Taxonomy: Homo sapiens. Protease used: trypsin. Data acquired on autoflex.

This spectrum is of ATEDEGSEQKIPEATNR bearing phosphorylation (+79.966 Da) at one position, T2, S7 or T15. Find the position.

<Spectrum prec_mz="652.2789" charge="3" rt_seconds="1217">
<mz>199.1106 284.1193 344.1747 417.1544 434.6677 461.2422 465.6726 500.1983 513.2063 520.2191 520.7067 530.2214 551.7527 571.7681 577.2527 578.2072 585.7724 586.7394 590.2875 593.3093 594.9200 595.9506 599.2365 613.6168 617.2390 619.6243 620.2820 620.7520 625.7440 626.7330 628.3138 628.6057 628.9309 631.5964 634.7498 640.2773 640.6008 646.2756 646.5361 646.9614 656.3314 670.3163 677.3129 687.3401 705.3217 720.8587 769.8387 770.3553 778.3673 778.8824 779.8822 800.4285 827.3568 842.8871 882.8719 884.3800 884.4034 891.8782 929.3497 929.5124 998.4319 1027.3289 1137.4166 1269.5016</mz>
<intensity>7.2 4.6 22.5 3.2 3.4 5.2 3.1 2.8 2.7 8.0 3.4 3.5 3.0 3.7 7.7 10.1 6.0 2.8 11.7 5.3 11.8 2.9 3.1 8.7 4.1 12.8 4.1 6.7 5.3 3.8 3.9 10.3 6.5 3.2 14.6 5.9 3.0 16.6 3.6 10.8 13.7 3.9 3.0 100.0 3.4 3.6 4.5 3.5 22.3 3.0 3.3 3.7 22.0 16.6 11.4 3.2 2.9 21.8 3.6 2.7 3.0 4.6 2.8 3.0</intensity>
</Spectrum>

y13^2+ at 769.8387, y14^2+ at 827.3568 and y15^2+ at 891.8782: consistent with S7, not with T2. y6^2+ at 344.1747, b11^2+ at 634.7498 and y6 at 687.3401 can be matched with the modification on S7, but not with it on T15. The modification sits at S7, so the peptide is ATEDEGS[+79.9663]EQKIPEATNR.

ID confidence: 99%
Annotation: 284.1193 b3-H2O, 344.1747 y6^2+, 417.1544 b4, 461.2422 y4, 578.2072 b10^2+, 585.7724 b11-H3PO4^2+, 590.2875 y5, 593.3093 y10^2+, 594.9200 y15^3+, 619.6243 precursor-H3PO4^3+, 625.7440 b11-H2O^2+, 628.6057 y16^3+, 634.7498 b11^2+, 646.2756 precursor-H2O^3+, 656.3314 y12-H3PO4^2+, 670.3163 y6-NH3, 687.3401 y6, 705.3217 y12^2+, 720.8587 y13-H3PO4^2+, 769.8387 y13^2+, 778.3673 y14-H3PO4^2+, 800.4285 y7, 827.3568 y14^2+, 842.8871 y15-H3PO4^2+, 882.8719 y15-H2O^2+, 891.8782 y15^2+, 929.3497 b9-H3PO4, 1027.3289 b9, 1137.4166 b10-H2O